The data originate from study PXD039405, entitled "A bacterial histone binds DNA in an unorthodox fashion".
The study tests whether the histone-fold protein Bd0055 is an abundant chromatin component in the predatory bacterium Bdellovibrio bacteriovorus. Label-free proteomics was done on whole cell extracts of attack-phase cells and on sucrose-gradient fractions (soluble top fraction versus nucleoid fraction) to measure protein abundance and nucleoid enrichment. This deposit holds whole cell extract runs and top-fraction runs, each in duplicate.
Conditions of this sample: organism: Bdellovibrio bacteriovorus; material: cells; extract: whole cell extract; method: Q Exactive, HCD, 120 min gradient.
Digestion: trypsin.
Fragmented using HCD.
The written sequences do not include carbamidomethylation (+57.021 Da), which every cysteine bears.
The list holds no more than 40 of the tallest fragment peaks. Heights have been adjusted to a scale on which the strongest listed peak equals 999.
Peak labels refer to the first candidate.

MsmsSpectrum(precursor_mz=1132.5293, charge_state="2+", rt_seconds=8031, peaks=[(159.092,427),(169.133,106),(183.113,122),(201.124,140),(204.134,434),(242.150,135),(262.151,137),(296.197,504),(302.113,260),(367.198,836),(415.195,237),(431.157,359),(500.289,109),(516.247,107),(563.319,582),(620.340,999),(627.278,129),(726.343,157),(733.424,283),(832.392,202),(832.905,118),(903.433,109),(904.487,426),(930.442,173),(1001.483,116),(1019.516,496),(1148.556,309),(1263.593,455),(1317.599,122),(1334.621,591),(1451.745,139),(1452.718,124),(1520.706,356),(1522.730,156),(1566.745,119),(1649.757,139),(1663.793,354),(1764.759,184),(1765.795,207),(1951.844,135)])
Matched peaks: y2 +GK = 204.134 | y3 +Y = 367.198 | y5 +PV = 563.319 | y6 +G = 620.340 | y7 +L = 733.424 | y9 +GN = 904.487 | y10 +N(deam) = 1019.516 | y11 +E = 1148.556 | y12 +D = 1263.593 | y13 +A = 1334.621 | y14 +W = 1520.706 | y15 +E = 1649.757 | y16 +D = 1764.759 | b2 +VT = 201.124 | b4 +IW = 500.289 | b7 +DEW = 930.442 | b8 +A = 1001.483 | y13-NH3 = 1317.599 | b2-H2O = 183.113 | b3-H2O = 296.197 | b6-H2O = 726.343 | internal WD = 302.113 | internal IWD = 415.195 | internal WDE = 431.157 | internal TIWD = 516.247 | imm W = 159.092
Proposed peptide: VTIWDEWADEN(deam)GNLGPVYGK
Assignment confidence: confident
Alternative assignments: none
PTMs: deamidation on N11; Molecular formula: C103H146N24O34; Precursor mass error: +0.3 ppm; Share of listed intensity explained: 80%; Bond coverage: 14 of 19; Protein: Thymidylate synthase (thyA, Q6MID2); Neutral mass: 2263.044 Da; Order taken from the database: V1-T2, I3-W4, G12-N13, P16-V17, G19-K20